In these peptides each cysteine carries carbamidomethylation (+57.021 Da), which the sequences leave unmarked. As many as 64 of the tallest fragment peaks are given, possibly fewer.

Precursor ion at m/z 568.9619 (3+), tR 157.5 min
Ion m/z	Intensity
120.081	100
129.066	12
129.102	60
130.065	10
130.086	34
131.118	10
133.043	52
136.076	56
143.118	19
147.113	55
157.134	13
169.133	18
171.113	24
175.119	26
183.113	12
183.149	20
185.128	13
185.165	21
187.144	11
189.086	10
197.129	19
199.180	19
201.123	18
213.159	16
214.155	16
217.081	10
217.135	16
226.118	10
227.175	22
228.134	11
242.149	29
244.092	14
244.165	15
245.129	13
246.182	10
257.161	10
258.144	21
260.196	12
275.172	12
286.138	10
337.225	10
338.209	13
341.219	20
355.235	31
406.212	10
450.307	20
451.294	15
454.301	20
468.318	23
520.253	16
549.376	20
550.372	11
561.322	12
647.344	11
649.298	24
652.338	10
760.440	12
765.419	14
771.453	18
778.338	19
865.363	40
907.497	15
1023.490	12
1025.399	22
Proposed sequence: QLILVLCSEENMQK
Confidence: near certain
Formula: C72H125N19O24S2
Theoretical neutral mass: 1703.8586 Da
Matched intensity: 43%
Bond coverage: 11 of 13
Protein: Leucine-rich PPR motif-containing protein, mitochondrial (LRPPRC, P42704)
Protein positions: 684-697
Taxon: Homo sapiens
Measured neutral mass: 1703.864 Da
Stretches of unproven order: Q1-L2, V5-L6
Ion assignments: 129.102 -> y1-H2O, 147.113 -> y1, 133.043 -> imm C(cam), 865.363 -> y7, 130.086 -> y1-NH3, 355.235 -> b3, 242.149 -> b2, 649.298 -> y5, 468.318 -> b4, 1025.399 -> y8, 258.144 -> y2-NH3, 450.307 -> b4-H2O, 549.376 -> b5-H2O, 778.338 -> y6, 520.253 -> y4, 214.155 -> a2, 451.294 -> b4-NH3, 338.209 -> b3-NH3, 275.172 -> y2, 337.225 -> b3-H2O, 406.212 -> y3, 257.161 -> y2-H2O

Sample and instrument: Species of origin: Homo sapiens. The protease here was trypsin. The data were collected using HCD fragmentation.